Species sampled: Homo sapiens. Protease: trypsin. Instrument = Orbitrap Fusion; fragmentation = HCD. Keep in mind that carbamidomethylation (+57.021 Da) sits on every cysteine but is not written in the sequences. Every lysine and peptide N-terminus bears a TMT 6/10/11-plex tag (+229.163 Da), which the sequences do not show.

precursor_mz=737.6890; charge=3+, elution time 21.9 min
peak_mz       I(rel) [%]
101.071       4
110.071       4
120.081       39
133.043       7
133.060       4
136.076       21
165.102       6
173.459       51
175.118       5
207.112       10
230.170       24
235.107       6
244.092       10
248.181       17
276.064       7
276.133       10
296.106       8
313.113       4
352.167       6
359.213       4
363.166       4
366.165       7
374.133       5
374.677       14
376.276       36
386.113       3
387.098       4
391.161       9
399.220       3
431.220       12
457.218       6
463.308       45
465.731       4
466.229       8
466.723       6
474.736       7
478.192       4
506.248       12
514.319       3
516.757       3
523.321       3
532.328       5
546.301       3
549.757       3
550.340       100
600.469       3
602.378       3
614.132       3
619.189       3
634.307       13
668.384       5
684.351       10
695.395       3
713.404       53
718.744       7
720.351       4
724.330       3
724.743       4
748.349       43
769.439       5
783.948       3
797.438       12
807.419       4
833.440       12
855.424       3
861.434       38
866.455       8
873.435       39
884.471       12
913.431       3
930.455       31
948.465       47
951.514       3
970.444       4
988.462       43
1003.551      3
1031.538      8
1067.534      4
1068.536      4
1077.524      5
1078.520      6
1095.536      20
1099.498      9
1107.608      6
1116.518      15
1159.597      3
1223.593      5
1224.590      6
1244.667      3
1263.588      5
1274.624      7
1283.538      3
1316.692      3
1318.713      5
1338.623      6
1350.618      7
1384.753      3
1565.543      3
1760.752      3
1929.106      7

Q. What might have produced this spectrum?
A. EM(+15.99)QNLSFQDCYSSK
Reliability: 99%

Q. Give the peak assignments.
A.
- immonium Q, 101.071
- immonium F, 120.081
- immonium C(cam), 133.043
- immonium Y, 136.076
- int SF-28, 207.112
- tag ion, 230.170
- int SF, 235.107
- int QD, 244.092
- int DC, 276.064
- int FQ, 276.133
- b1, 359.213
- int SFQ, 363.166
- y1, 376.276
- int FQD, 391.161
- y2, 463.308
- int SFQD, 478.192
- b2, 506.248
- y3-18, 532.328
- y7-18^2, 549.757
- y3, 550.340
- b3, 634.307
- b4-64, 684.351
- y4-18, 695.395
- y4, 713.404
- a4, 720.351
- b4, 748.349
- b5-64, 797.438
- a5, 833.440
- y5-18, 855.424
- b5, 861.434
- y5, 873.435
- b6-64, 884.471
- b6-18, 930.455
- b6, 948.465
- y6-18, 970.444
- y6, 988.462
- b7-64, 1031.538
- a7, 1067.534
- a7 isotope, 1068.536
- b7-18, 1077.524
- b7-18 isotope, 1078.520
- b7, 1095.536
- y7-17, 1099.498
- y7, 1116.518
- b8-64, 1159.597
- b8, 1223.593
- b8 isotope, 1224.590
- y8, 1263.588
- b9-64, 1274.624
- b9, 1338.623
- y9, 1350.618